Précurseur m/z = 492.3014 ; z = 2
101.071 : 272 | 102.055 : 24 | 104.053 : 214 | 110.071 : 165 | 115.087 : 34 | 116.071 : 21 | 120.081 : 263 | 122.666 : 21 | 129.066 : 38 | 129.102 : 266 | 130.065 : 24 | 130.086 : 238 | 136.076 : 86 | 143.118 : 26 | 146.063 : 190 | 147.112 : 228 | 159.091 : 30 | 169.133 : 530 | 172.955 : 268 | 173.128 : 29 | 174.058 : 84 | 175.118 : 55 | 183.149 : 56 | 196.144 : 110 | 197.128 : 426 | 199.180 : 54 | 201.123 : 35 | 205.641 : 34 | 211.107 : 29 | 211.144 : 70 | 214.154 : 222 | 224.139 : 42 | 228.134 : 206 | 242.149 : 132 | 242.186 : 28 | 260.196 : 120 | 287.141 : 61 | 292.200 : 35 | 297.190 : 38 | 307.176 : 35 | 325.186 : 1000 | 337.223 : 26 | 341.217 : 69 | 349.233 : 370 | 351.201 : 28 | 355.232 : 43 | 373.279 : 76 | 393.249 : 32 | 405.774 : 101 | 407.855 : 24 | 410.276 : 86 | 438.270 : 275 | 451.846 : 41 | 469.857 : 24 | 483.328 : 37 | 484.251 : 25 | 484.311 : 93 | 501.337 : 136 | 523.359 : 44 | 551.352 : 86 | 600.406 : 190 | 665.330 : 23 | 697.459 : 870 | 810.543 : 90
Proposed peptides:
#1 [Acetyl]-MLPVQILK | 0.99
Modified residues: acetylation on the N-terminus
Elemental formula: C46H82N10O11S
Calculated mass: 982.5885 Da
Precursor error: -0.3 ppm
Explained intensity: 60%
Bonds covered: 7 of 7
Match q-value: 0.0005
Protein match: T-complex protein 1 subunit beta (bma-cct-2, A0A0K0IYP3)
Protein positions: 1-8
Organism: Brugia malayi
Residues the ladder does not order: none
Assigned peaks:
- 147.112: y1
- 260.196: y2
- 373.279: y3
- 501.337: y4
- 600.406: y5
- 697.459: y6
- 349.233: y6(2+)
- 810.543: y7
- 405.774: y7(2+)
- 174.058: b1
- 287.141: b2
- 129.102: y1-H2O
- 130.086: y1-NH3
- 242.186: y2-H2O
- 483.328: y4-H2O
- 484.311: y4-NH3
- 146.063: a1
- 325.186: int PVQ
- 341.217: int VQI
- 355.232: int QIL
- 438.270: int LPVQ
- 551.352: int PVQIL
- 101.071: Q immonium
- 104.053: M immonium

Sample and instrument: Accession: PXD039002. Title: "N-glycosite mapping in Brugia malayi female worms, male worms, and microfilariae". This sample is of Brugia malayi origin. Sample details: material: microfilariae; time: microfilariae; treatment: PNGase F deglycosylation in 18O water; extract: total tryptic peptides (no enrichment). Proteolysis was carried out with trypsin. Mass spectrometer Q Exactive, fragmentation HCD.